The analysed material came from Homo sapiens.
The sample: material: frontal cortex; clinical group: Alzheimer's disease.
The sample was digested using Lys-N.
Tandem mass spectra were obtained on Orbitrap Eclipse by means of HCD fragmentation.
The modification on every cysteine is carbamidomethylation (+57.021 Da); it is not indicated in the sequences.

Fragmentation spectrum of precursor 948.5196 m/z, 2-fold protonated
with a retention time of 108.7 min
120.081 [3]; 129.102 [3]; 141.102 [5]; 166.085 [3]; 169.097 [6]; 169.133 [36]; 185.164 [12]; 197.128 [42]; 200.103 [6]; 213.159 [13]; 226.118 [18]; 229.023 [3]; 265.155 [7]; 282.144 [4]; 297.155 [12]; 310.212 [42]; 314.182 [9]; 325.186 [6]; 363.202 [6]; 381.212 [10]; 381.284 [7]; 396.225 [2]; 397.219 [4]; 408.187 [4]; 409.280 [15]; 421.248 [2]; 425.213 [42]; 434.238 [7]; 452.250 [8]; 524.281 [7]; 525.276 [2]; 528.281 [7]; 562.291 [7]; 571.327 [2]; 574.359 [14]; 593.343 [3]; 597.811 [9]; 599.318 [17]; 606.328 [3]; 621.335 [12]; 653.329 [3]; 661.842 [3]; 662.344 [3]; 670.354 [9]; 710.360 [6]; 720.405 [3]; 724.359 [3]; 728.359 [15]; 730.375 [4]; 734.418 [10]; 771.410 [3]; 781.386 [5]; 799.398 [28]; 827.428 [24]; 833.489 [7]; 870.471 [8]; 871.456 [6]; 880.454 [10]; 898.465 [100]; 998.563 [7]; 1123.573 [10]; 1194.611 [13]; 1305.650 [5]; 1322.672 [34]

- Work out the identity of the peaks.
  120.081 is F immonium, 141.102 is a2, 166.085 is y1, 169.097 is b2, 265.155 is y2, 282.144 is internal-PPS, 297.155 is internal-PQA, 310.212 is internal-PVL, 325.186 is internal-VPQ, 381.212 is internal-PPSV, 396.225 is internal-VPQA, 409.280 is internal-PVLV, 425.213 is internal-PQAQ, 434.238 is b5-H2O, 452.250 is b5, 528.281 is internal-PPSVF, 571.327 is a6, 574.359 is y5, 599.318 is b6, 621.335 is internal-PQAQPV, 670.354 is b7, 781.386 is b8-H2O, 799.398 is b8, 870.471 is a9, 880.454 is b9-H2O, 898.465 is b9, 998.563 is y9, 1123.573 is b11, 1194.611 is b12, 1305.650 is b13-NH3, 1322.672 is b13

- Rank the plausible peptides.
    APPSVFAEVPQAQPVLVF (confidence 98%)

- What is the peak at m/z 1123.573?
  The peak at m/z 1123.573 is the ion b11, which here means the first 11 residues (APPSVFAEVPQ), charge 1+.

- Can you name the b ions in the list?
  b2, b5, b6, b7, b8, b9, b11, b12 and b13.